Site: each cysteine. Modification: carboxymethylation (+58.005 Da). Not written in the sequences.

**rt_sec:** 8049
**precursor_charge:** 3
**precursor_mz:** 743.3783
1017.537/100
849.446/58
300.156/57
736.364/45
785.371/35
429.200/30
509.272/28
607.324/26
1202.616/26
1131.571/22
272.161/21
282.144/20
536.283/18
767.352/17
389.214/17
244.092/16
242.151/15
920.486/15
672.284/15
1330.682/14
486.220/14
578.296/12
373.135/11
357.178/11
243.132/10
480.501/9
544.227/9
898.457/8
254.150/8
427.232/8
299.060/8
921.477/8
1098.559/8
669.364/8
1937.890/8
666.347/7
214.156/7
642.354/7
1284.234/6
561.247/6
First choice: (+27.99)-GTLEDQIIQANPALEAFGNAK
Certainty: 85%
Mods: formylation on the N-terminus
Formula: C97H154N26O34
Monoisotopic mass: 2227.1121 Da
Explained intensity: 88%
Backbone bonds with an ion: 15 of 20
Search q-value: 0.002
Observed mass: 2227.113 Da
Order not fixed by the main ion series: G1-L3, G18-K21
Fragment annotation: 389.214 is y4, 536.283 is y5, 607.324 is y6, 736.364 is y7, 849.446 is y8, 920.486 is y9, 1017.537 is y10, 509.272 is y10^2+, 1131.571 is y11, 1202.616 is y12, 1330.682 is y13, 300.156 is b3, 429.200 is b4, 544.227 is b5, 672.284 is b6, 785.371 is b7, 898.457 is b8, 282.144 is b3-H2O, 767.352 is b7-H2O, 272.161 is a3, 214.156 is int QI-CO, 242.151 is int QI, 243.132 is int LE, 244.092 is int DQ, 357.178 is int DQI, 373.135 is int EDQ, 427.232 is int IQAN, 486.220 is int LEDQ

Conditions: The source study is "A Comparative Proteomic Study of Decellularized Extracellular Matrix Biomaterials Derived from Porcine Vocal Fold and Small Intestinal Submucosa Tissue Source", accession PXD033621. Biological source: Sus scrofa. The study compares the proteomes of decellularized extracellular matrix (dECM) biomaterials from two porcine tissue sources. Native vocal fold tissue, vocal fold dECM, and a commercial small intestinal submucosa dECM were each analysed in six runs. Conditions of this sample: material: vocal fold; treatment: decellularized. Peptides were generated by digestion with trypsin. Measurements were performed with Orbitrap Fusion as the instrument.